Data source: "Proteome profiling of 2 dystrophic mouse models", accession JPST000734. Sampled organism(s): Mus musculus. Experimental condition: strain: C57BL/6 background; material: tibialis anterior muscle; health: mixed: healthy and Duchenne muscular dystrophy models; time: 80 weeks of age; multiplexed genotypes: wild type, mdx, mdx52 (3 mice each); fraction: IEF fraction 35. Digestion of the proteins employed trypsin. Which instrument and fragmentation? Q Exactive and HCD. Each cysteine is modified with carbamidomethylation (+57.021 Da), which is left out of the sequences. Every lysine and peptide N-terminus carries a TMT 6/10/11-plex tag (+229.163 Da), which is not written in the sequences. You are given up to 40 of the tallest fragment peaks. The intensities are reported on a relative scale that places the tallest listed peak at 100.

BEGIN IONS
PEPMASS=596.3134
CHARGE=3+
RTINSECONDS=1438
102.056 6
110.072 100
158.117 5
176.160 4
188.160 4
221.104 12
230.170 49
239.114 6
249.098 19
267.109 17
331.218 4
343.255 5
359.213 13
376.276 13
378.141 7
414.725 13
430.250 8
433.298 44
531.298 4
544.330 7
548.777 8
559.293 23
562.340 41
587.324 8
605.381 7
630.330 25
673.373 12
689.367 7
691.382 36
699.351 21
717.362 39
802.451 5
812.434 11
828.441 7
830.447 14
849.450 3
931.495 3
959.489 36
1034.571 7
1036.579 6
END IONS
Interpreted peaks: y1 = 376.276, y2 = 433.298, y3 = 562.340, y4 = 691.382, y5 = 828.441, y5(2+) = 414.725, b1 = 359.213, b2 = 430.250, b3 = 559.293, b4 = 630.330, b5 = 717.362, b6 = 830.447, b7 = 959.489, b8(2+) = 548.777, y3-H2O = 544.330, y4-H2O = 673.373, b5-H2O = 699.351, b6-H2O = 812.434, a1 = 331.218, a3 = 531.298, a5 = 689.367, a6 = 802.451, a7 = 931.495, internal EH-CO = 239.114, internal EH-H2O = 249.098, internal EH = 267.109, Imm-E = 102.056, Imm-H = 110.072, whole tag = 230.170
Possible peptides:
  EAEASLEHEEGK 99%
Modifications: only the fixed ones
Monoisotopic mass: 1785.9151 Da
Peptide ends: one end was not made by the enzyme
Stretches of unproven order: none